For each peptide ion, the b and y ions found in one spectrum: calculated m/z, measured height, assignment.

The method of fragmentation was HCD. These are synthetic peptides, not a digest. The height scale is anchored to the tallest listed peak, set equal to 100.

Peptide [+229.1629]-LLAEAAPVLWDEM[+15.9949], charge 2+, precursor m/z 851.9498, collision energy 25
```
166.053 53.0 = y(1)
295.096 28.0 = y(2)
410.123 61.0 = y(3)
527.375 20.0 = b(3)
596.202 57.0 = y(4)
709.286 24.0 = y(5)
727.455 28.0 = b(5)
798.492 100.0 = b(6)
905.407 31.0 = y(7)
994.613 56.0 = b(8)
1107.698 58.0 = b(9)
1293.777 21.0 = b(10)
1408.804 27.0 = b(11)
```

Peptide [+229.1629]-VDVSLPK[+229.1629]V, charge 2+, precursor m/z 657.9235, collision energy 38
```
329.239 41.0 = b(1)
444.266 91.0 = b(2)
475.344 4.0 = y(2)
543.334 22.0 = b(3)
572.397 100.0 = y(3)
599.384 18.0 = b(7)(2+)
630.366 37.0 = b(4)
685.481 10.0 = y(4)
743.450 31.0 = b(5)
772.513 15.0 = y(5)
840.503 1.0 = b(6)
871.581 13.0 = y(6)
986.608 13.0 = y(7)
```

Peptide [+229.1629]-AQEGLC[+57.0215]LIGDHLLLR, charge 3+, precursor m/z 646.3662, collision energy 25
```
175.119 15.0 = y(1)
288.203 8.0 = y(2)
301.207 2.0 = b(1)
326.219 19.0 = y(5)(2+)
383.732 6.0 = y(6)(2+)
401.287 12.0 = y(3)
412.243 30.0 = y(7)(2+)
429.266 3.0 = b(2)
468.785 31.0 = y(8)(2+)
514.371 12.0 = y(4)
525.327 14.0 = y(9)(2+)
558.308 9.0 = b(3)
605.342 20.0 = y(10)(2+)
615.330 30.0 = b(4)
651.430 19.0 = y(5)
661.884 2.0 = y(11)(2+)
690.395 3.0 = y(12)(2+)
712.364 14.0 = b(11)(2+)
728.414 49.0 = b(5)
754.916 2.0 = y(13)(2+)
766.457 15.0 = y(6)
768.906 12.0 = b(12)(2+)
823.478 100.0 = y(7)
825.448 18.0 = b(13)(2+)
881.990 12.0 = b(14)(2+)
888.445 40.0 = b(6)
936.562 43.0 = y(8)
1001.529 37.0 = b(7)
1049.647 15.0 = y(9)
1114.613 7.0 = b(8)
1171.634 1.0 = b(9)
1209.677 6.0 = y(10)
1286.661 5.0 = b(10)
```

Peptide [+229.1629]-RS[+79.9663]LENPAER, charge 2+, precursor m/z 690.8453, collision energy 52
```
175.119 100.0 = y(1)
304.162 9.0 = y(2)
358.172 7.0 = y(6)(2+)
375.199 3.0 = y(3)
386.271 20.0 = b(1)
455.223 25.0 = b(5)(2+)
472.251 25.0 = y(4)
586.294 20.0 = y(5)
715.337 3.0 = y(6)
828.421 7.0 = y(7)
```

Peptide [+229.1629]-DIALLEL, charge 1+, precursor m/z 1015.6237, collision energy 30
```
132.102 1.0 = y(1)
345.197 31.0 = b(1)
458.281 34.0 = b(2)
529.318 70.0 = b(3)
642.402 100.0 = b(4)
755.486 82.0 = b(5)
884.529 65.0 = b(6)
```

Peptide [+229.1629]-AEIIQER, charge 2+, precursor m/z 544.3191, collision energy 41
```
175.119 97.0 = y(1)
301.207 15.0 = b(1)
304.162 8.0 = y(2)
430.250 74.0 = b(2)
432.220 7.0 = y(3)
543.334 100.0 = b(3)
545.304 9.0 = y(4)
656.418 45.0 = b(4)
658.388 25.0 = y(5)
784.477 16.0 = b(5)
787.431 14.0 = y(6)
```